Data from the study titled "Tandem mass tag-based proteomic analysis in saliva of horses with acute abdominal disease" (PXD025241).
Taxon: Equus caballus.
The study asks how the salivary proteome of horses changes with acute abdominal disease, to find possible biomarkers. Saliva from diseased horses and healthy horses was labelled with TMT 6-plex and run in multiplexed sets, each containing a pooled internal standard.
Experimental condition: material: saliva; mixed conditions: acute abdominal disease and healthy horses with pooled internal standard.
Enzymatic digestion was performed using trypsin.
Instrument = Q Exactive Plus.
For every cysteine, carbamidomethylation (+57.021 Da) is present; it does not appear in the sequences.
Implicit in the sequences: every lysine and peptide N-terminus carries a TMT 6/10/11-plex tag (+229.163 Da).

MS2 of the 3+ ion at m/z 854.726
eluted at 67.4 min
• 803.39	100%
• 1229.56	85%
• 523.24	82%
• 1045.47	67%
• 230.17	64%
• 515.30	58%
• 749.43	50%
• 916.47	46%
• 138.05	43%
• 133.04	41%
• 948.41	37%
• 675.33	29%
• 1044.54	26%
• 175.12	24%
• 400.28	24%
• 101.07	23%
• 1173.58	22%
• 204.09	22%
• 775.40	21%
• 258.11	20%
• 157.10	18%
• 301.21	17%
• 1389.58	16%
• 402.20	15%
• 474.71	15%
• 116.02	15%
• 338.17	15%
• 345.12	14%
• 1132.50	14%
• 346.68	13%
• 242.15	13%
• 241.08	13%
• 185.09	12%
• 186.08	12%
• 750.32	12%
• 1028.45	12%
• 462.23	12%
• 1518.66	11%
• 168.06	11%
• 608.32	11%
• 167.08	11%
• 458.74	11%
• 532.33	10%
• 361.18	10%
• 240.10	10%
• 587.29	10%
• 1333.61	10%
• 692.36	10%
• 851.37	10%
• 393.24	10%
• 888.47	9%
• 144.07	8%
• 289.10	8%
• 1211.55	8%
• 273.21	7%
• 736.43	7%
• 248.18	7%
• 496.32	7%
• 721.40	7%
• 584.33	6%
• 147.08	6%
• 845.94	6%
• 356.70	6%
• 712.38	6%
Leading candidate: AVDCQLQECPSPPTCQTGER
Probability: 0.99
Elemental formula: C100[13C]4H169N30[15N]O38S3
Matched intensity: 74%
Bond coverage: 17 of 19
Organism: Equus caballus
Neutral mass: 2561.156 Da
Assigned peaks:
y1: 175.12
y3: 361.18
y4: 462.23
y6: 750.32
y7: 851.37
y8: 948.41
y8^2+: 474.71
y9: 1045.47
y9^2+: 523.24
y10: 1132.50
y11: 1229.56
y12: 1389.58
b1: 301.21
b2: 400.28
b3: 515.30
b4: 675.33
b5: 803.39
b6: 916.47
b7: 1044.54
b8: 1173.58
b9: 1333.61
y9-NH3: 1028.45
y11-H2O: 1211.55
a1: 273.21
a5: 775.40
a6: 888.47
internal PS-CO: 157.10
internal PS-H2O: 167.08
internal PS: 185.09
internal QE-H2O: 240.10
internal QL: 242.15
internal QE: 258.11
internal CQ: 289.10
internal CPS: 345.12
Q immonium: 101.07
C(cam) immonium: 133.04
whole tag: 230.17